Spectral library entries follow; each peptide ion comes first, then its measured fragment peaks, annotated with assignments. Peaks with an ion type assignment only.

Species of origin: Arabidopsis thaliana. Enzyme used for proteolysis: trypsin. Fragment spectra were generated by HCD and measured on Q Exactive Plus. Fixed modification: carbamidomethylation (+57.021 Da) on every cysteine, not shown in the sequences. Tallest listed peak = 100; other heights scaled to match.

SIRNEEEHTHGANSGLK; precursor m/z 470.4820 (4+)
1) Mz:102.0552 | intensity:27 | ann:immonium E
2) Mz:110.0715 | intensity:94 | ann:immonium H
3) Mz:129.1023 | intensity:100 | ann:y1-H2O
4) Mz:130.0862 | intensity:51 | ann:y1-NH3
5) Mz:147.1126 | intensity:42 | ann:y1
6) Mz:173.1285 | intensity:55 | ann:a2
7) Mz:183.1124 | intensity:5 | ann:b2-H2O
8) Mz:201.1228 | intensity:6 | ann:b2
9) Mz:236.1382 | intensity:10 | ann:b4++
10) Mz:258.1443 | intensity:6 | ann:internal SGL
11) Mz:260.1945 | intensity:5 | ann:y2
12) Mz:317.2158 | intensity:9 | ann:y3
13) Mz:341.1794 | intensity:6 | ann:y10+++
14) Mz:404.2466 | intensity:8 | ann:y4
15) Mz:411.8599 | intensity:9 | ann:b10+++
16) Mz:430.8665 | intensity:6 | ann:b11+++
17) Mz:502.2648 | intensity:6 | ann:y10-H2O++
18) Mz:518.2912 | intensity:13 | ann:y5
19) Mz:572.3109 | intensity:8 | ann:y6-NH3
20) Mz:600.3062 | intensity:13 | ann:b5
21) Mz:645.7983 | intensity:7 | ann:b11++
22) Mz:646.3417 | intensity:11 | ann:y7
23) Mz:729.3467 | intensity:11 | ann:b6
24) Mz:766.3785 | intensity:6 | ann:y8-NH3
25) Mz:783.4070 | intensity:7 | ann:y8
26) Mz:830.3931 | intensity:5 | ann:a7
27) Mz:858.3892 | intensity:9 | ann:b7
28) Mz:995.4523 | intensity:6 | ann:b8
P(correct): 0.99